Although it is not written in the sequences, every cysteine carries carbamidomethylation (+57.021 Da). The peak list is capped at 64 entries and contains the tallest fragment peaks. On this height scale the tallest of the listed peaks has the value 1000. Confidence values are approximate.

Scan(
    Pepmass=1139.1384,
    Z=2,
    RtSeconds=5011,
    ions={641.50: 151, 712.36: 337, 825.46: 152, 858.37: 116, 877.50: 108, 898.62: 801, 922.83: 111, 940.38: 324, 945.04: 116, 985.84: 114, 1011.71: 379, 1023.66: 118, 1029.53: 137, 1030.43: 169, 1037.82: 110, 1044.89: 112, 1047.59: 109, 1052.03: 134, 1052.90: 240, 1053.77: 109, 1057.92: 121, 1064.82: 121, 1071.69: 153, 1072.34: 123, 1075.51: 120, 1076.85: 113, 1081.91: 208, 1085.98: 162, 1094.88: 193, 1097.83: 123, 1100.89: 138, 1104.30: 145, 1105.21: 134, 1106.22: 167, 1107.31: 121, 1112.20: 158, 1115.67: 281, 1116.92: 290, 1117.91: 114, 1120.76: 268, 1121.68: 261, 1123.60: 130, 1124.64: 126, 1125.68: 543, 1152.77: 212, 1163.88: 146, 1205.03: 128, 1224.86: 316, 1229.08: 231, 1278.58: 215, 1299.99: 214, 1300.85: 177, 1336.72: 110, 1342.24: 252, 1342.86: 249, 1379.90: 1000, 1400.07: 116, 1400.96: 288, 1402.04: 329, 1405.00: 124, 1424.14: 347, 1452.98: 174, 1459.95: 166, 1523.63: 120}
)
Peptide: (+26)-MELQLALDLVNIPEAIELVK
Match probability: 40%
Alternative assignments: something unlisted (prob. 60%)
Matched peaks: 641.50 -> b5 | 712.36 -> b6 | 825.46 -> b7 | 898.62 -> y8 | 940.38 -> b8 | 1011.71 -> y9 | 1125.68 -> y10 | 1152.77 -> b10 | 1224.86 -> y11 | 1379.90 -> b12 | 1452.98 -> y13 | 1459.95 -> b13-NH3

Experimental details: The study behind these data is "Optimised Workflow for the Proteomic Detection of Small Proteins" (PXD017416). Sample organism: Bacillus subtilis subsp. subtilis str. 168. Sample conditions: strain: 168 trp+; material: cells (intracellular proteins); extract: Lys-C digest; method: LTQ Orbitrap Elite, CID. Which fragmentation method? CID. Fragment tolerance: 0.5 m/z.